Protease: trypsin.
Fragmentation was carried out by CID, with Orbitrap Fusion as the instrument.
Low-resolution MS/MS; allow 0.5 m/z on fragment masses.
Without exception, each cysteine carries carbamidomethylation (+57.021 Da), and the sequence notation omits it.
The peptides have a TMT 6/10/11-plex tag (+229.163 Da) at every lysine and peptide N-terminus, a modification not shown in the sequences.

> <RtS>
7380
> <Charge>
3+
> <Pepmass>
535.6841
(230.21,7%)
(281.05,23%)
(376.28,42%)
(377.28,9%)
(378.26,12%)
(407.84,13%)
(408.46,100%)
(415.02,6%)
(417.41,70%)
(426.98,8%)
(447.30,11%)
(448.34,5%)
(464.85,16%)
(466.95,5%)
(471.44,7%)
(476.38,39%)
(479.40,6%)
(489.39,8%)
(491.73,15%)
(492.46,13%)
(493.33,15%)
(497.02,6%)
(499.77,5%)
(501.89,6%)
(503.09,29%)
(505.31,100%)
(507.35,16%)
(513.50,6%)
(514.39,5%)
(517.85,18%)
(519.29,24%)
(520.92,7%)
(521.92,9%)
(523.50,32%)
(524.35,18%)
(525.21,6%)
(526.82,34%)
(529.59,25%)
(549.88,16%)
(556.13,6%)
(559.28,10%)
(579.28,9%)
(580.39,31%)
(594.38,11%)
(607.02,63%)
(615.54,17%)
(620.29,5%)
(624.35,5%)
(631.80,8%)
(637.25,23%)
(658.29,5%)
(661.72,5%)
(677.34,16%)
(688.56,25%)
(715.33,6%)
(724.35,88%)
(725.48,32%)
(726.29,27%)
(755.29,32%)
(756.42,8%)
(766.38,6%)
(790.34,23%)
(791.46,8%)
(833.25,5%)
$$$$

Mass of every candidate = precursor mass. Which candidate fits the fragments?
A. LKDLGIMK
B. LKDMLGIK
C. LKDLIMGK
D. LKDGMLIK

LKDLGIMK, listed as A. Counting the matched b and y ions gives 11 for A, 7 for B, 8 for C and 8 for D.

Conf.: high
Peak labels: 376.28 is y1; 377.28 is y1 M+1; 408.46 is b3^2; 464.85 is b4^2; 493.33 is b5^2; 507.35 is y2; 549.88 is b6^2; 615.54 is b7^2; 620.29 is y3; 631.80 is y7^2; 677.34 is y4; 790.34 is y5; 791.46 is y5 M+1